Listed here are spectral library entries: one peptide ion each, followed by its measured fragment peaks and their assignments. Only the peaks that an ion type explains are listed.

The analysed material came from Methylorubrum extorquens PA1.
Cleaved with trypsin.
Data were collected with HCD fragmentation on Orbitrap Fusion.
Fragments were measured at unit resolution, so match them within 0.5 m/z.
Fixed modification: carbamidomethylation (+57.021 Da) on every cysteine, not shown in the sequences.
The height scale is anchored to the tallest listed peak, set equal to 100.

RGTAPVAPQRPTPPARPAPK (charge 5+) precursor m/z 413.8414
129.11	11	a1 or y1-H2O
242.28	21	b5++
315.14	18	y3 or b3
386.13	100	b4
387.23	23	b4 isotope
471.95	52	y13+++
476.26	44	b14+++
582.40	26	b6
585.59	49	y11-H2O++
658.52	29	y12++
707.25	35	y13++
736.56	24	y7
Assignment confidence: 98%

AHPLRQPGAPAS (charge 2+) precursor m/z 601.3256
181.07	28	a2
192.10	26	b2-NH3
209.07	89	b2
274.04	20	y3
306.28	4	b3
464.75	11	b9++
497.48	12	y10++
499.27	3	y6
548.88	9	b11++
593.29	12	p-NH3++
857.56	4	b8
896.58	3	y9
928.61	17	b9
929.59	8	b9 isotope
975.64	3	y10-H2O
993.58	100	y10
994.61	46	y10 isotope
Assignment confidence: 99%